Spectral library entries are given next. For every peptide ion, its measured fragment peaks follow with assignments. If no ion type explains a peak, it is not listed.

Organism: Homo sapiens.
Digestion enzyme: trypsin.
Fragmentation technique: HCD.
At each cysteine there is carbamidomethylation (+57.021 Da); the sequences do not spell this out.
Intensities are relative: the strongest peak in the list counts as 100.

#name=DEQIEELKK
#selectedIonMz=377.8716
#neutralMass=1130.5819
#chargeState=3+
[129.104,64] (y1-H2O)
[130.088,19] (y1-NH3)
[147.114,34] (y1)
[194.651,11] (y3²⁺)
[215.141,9] (int. IE-CO)
[217.084,100] (a2)
[225.125,11] (int. IE-H2O)
[241.084,8] (int. EE-H2O)
[242.188,16] (int. LK)
[243.136,9] (int. IE)
[245.079,33] (b2)
[250.167,12] (y4-H2O²⁺)
[257.200,7] (y2-H2O)
[259.095,17] (int. EE)
[275.210,27] (y2)
[314.689,55] (y5-H2O²⁺)
[323.695,18] (y5²⁺)
[354.168,12] (int. IEE-H2O)
[372.179,9] (int. IEE)
[373.139,13] (b3)
[380.237,35] (y6²⁺)
[388.295,24] (y3)
[435.262,57] (y7-H2O²⁺)
[435.757,94] (y7-NH3²⁺)
[499.329,10] (y4-H2O)
[499.782,8] (y8-H2O²⁺)
[500.275,7] (y8-NH3²⁺)
[517.339,35] (y4)
[628.373,21] (y5-H2O)
[646.383,57] (y5)
[759.469,10] (y6)
END
Conf.: secure